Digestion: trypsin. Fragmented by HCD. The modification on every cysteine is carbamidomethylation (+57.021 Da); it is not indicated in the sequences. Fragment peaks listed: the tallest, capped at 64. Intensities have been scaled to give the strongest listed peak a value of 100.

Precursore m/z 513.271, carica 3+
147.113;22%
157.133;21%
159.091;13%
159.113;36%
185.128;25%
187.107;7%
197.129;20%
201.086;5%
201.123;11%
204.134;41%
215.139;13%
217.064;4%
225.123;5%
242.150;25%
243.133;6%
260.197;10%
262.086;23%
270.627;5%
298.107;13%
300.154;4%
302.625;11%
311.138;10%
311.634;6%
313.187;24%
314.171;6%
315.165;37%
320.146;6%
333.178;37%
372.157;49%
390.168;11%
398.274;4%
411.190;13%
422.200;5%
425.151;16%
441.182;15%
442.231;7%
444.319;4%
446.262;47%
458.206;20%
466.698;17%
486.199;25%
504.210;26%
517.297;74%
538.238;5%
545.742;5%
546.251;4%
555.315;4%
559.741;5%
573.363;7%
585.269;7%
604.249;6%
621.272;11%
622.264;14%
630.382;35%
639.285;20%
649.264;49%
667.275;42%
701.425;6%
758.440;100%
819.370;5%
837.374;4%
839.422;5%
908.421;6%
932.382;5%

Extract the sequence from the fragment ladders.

A neutral mass of 1536.791 Da follows from the precursor at m/z 513.271 with charge 3+.

y series from the C-terminal end, starting value H2O + H+ (19.018):
y1 147.113: +128.095 = K
y2 204.134: +57.021 = G
y3 333.178: +129.044 = E
y4 446.262: +113.084 = L/I
y5 517.297: +71.035 = A
y6 630.382: +113.085 = L/I
y7 701.425: +71.043 = A
y8 758.440: +57.015 = G
The whole peptide (MH+) lies 779.36 above the last y ion, matching an unread stretch

b series (read from the N-terminus; start 1.007, a proton):
b2 243.133: +242.126 = a gap, perhaps E + L/I, or K + N
b3 390.168: +147.035 = M(+15.99)
b4 504.210: +114.042 = N
b5 667.275: +163.065 = Y
b7 837.374: +170.099 = a gap, perhaps A + V, or G + L/I
b8 908.421: +71.047 = A

Between the cleavages of b 667.275 and y 758.440, by the precursor mass: 113.09 = L/I

Combined: <gap 242.126>M(ox)NYLGALALEGK. These steps give only the mass of each gap. L is written for L/I.

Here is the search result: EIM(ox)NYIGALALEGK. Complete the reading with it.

242.126 = EI (calculated 242.127)
Peptide mass: 1536.786 Da (calculated).

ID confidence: very high
Marked peaks: 147.113: y1; 157.133: internal-AL-CO; 185.128: internal-AL; 187.107: y2-NH3; 204.134: y2; 215.139: a2; 225.123: b2-H2O; 242.150: internal-IGA; 243.133: b2; 262.086: internal-M(ox)N; 300.154: internal-LEG; 313.187: internal-GALA; 314.171: internal-ALE; 315.165: y3-H2O; 333.178: y3; 372.157: b3-H2O; 390.168: b3; 425.151: internal-M(ox)NY; 446.262: y4; 486.199: b4-H2O; 504.210: b4; 517.297: y5; 630.382: y6; 639.285: a5; 649.264: b5-H2O; 667.275: b5; 701.425: y7; 758.440: y8; 819.370: b7-H2O; 837.374: b7; 908.421: b8